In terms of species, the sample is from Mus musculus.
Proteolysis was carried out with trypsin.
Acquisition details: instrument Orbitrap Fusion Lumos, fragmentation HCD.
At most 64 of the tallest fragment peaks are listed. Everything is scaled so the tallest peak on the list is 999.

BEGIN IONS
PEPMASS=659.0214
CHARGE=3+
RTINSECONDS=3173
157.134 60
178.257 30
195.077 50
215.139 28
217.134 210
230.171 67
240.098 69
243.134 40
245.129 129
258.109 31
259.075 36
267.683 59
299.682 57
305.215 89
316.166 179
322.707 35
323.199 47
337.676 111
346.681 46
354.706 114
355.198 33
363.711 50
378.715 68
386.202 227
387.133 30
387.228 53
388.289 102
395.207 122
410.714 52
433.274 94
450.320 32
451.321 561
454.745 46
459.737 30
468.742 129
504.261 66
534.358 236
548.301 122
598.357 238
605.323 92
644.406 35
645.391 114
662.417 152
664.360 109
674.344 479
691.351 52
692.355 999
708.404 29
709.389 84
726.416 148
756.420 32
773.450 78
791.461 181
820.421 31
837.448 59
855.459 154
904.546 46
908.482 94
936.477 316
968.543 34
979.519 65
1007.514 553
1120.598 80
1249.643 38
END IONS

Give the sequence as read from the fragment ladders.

For the precursor at m/z 659.0214 in charge state 3+, the neutral mass is 1974.042 Da.

Starting from water plus a proton (19.018), the y series reads from the C-terminus:
y1 451.321: +432.303 = K(+304.21)
y2 598.357: +147.036 = M(+15.99)
y3 726.416: +128.059 = Q
y4 855.459: +129.043 = E
y5 968.543: +113.084 = L/I
Remainder from the last y ion to MH+: 1006.51 = a gap (residues unknown)

The b ions, taken from the N-terminus, build up from a proton (1.007):
b1 433.274: +432.267 = Q with the terminal +304.21
b2 548.301: +115.027 = D
b3 605.323: +57.022 = G
b4 692.355: +87.032 = S
b6 936.477: +244.122 = possibly F + P, or L/I + M
b7 1007.514: +71.037 = A
b8 1120.598: +113.084 = L/I
b9 1249.643: +129.045 = E
From: last b ion; to: whole peptide (MH+ - H2O); difference: 707.40 = a gap (residues unknown)

Result: (tmtpro)-QDGS[244.122]ALEQM(ox)K(tmtpro), incomplete where a mass is shown. Read L as L or I.

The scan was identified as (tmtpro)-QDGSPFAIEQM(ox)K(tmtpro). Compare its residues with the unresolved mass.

244.122: PF, 244.121 by calculation
Peptide mass: 1974.038 Da (calculated).

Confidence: confident
Labelled peaks: 215.139 -> IE-CO internal, 217.134 -> PF-CO internal, 240.098 -> EQ-H2O internal, 243.134 -> IE internal, 245.129 -> PF internal, 258.109 -> EQ internal, 267.683 -> y2-CH4SO++, 299.682 -> y2++, 305.215 -> intact tag, 316.166 -> PFA internal, 355.198 -> y3-NH3++, 363.711 -> y3++, 433.274 -> b1, 451.321 -> y1, 534.358 -> y2-CH4SO, 548.301 -> b2, 598.357 -> y2, 605.323 -> b3, 662.417 -> y3-CH4SO, 664.360 -> a4, 674.344 -> b4-H2O, 692.355 -> b4, 708.404 -> y3-H2O, 709.389 -> y3-NH3, 726.416 -> y3, 791.461 -> y4-CH4SO, 837.448 -> y4-H2O, 855.459 -> y4, 904.546 -> y5-CH4SO, 908.482 -> a6, 936.477 -> b6, 968.543 -> y5, 979.519 -> a7, 1007.514 -> b7, 1120.598 -> b8, 1249.643 -> b9